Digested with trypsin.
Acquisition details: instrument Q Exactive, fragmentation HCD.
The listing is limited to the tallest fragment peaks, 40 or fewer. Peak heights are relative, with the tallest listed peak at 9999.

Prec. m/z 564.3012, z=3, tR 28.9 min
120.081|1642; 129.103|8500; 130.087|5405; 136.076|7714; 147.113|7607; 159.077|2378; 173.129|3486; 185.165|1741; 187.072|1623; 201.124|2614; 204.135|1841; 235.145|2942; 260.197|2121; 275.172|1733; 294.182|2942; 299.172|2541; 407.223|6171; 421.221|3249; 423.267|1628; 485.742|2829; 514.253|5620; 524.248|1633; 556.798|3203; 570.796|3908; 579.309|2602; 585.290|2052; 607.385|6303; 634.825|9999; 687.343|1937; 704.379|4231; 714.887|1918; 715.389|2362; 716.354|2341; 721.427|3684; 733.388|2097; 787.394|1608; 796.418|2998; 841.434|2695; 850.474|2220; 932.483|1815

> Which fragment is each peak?
147.113 is y1 +K; 260.197 is y2 +I; 721.427 is y6; 850.474 is y7 +E; 714.887 is y12²⁺; 796.418 is y13²⁺ +Y; 704.379 is b6; 841.434 is b7 +H; 421.221 is b7²⁺; 485.742 is b8²⁺ +E; 514.253 is b9²⁺ +G; 570.796 is b10²⁺ +I; 634.825 is b11²⁺ +Q; 716.354 is b12²⁺ +Y; 129.103 is y1-H2O; 130.087 is y1-NH3; 687.343 is b6-NH3; 235.145 is a2; 159.077 is internal EG-CO; 187.072 is internal EG; 299.172 is internal GIQ; 136.076 is imm. Y; 715.389 is y12²⁺+i

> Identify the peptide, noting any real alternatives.
VYIRGDHEGIQYIK [99%]

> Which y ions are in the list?
y1, y2, y6, y7, y12 and y13.

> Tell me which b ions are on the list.
b6, b7, b8, b9, b10, b11 and b12.

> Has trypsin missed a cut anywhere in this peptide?
Yes, 1: after R4.

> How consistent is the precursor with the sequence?
m/z calculated: 564.3019. Resulting error: -1.2 ppm.